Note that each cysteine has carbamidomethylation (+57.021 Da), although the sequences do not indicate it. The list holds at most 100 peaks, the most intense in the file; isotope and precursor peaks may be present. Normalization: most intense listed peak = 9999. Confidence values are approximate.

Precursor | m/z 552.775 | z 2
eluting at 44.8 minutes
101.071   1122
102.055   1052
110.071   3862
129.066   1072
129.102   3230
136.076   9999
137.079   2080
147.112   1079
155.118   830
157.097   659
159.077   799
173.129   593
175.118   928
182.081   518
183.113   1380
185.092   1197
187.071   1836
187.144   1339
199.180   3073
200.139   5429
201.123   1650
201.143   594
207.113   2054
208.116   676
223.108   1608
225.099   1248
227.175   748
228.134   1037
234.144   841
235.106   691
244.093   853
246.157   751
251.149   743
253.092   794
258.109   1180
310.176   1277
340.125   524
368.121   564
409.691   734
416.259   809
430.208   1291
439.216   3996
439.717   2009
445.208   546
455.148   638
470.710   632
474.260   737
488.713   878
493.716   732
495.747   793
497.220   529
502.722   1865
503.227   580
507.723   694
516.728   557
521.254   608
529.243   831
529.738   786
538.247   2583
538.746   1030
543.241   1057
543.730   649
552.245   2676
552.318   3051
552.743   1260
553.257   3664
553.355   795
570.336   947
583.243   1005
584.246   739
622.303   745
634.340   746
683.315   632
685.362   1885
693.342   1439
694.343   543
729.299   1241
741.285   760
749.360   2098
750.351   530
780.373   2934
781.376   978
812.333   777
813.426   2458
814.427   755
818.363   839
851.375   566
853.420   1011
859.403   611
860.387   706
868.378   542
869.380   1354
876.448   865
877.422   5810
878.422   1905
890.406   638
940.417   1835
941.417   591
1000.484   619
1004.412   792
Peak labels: y_1 +R at 175.12, y_2 +A at 246.16, y_4 +AV at 416.26, y_6 +AM(+15.99) at 634.34, y_7 +D at 749.36, y_8 +Q at 877.42, y_8 2+ at 439.22, y_9 2+ +L at 495.75, b_2 +NL at 228.13, b_8 at 859.40, y_6-CH4SO at 570.34, y_7-CH4SO at 685.36, y_8-CH4SO at 813.43, y_8-NH3 at 860.39, y_8-H2O 2+ at 430.21, a_2 at 200.14, imm Q at 101.07, a_2 iso1 at 201.14, y_8 2+ iso1 at 439.72, y_8-CH4SO iso1 at 814.43, y_8 iso1 at 878.42
Possible peptides:
1. NLQDAM(+15.99)AVAR [99%]
Theoretical neutral mass: 1103.5393 Da | Backbone bonds with an ion: 7 of 9 | Observed mass: 1103.535 Da

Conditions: Protein cleavage by trypsin. MS2 fragmentation method: HCD.